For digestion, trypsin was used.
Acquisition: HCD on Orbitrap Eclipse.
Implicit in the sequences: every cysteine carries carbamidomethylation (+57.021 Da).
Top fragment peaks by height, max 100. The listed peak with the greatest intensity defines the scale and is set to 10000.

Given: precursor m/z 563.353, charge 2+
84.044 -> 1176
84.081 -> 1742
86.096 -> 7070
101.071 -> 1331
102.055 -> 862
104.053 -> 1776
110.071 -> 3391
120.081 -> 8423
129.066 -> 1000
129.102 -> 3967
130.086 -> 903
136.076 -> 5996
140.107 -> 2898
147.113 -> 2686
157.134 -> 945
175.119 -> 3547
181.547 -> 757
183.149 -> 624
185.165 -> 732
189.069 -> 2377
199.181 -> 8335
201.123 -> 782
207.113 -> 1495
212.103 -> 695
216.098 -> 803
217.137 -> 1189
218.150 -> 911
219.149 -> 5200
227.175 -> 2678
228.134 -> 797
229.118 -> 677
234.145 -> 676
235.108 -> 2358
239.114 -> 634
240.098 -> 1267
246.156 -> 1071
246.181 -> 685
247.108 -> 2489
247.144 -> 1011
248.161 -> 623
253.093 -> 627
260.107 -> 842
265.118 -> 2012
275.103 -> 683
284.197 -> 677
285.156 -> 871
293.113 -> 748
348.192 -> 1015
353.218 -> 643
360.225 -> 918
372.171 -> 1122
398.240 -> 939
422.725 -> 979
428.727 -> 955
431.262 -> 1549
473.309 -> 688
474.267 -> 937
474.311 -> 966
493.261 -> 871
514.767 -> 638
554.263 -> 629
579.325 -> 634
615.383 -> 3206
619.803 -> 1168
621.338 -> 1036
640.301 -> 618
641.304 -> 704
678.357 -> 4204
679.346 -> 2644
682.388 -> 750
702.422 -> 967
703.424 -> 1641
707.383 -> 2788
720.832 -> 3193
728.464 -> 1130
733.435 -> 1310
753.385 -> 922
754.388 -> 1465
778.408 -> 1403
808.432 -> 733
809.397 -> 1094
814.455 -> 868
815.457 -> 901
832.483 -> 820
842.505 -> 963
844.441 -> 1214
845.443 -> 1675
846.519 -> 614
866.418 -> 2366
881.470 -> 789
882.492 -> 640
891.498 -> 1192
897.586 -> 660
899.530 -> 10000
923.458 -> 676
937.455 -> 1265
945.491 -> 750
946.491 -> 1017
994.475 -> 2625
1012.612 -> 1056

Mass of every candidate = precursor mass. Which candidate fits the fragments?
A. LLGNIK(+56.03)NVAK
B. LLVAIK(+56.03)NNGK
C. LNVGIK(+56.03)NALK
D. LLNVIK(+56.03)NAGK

Best fit: A
Series b and y, matched ions: 11 for A, 4 for B, 4 for C and 4 for D.

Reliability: 90%
Annotated peaks: 84.081 is imm K-NH3; 86.096 is imm L/I; 129.102 is y1-H2O; 130.086 is y1-NH3; 147.113 is y1; 199.181 is a2; 201.123 is y2-NH3; 218.150 is y2; 227.175 is b2; 284.197 is b3; 285.156 is int. LGN; 398.240 is b4; 431.262 is y4; 615.383 is y5; 728.464 is y6; 842.505 is y7; 899.530 is y8; 1012.612 is y9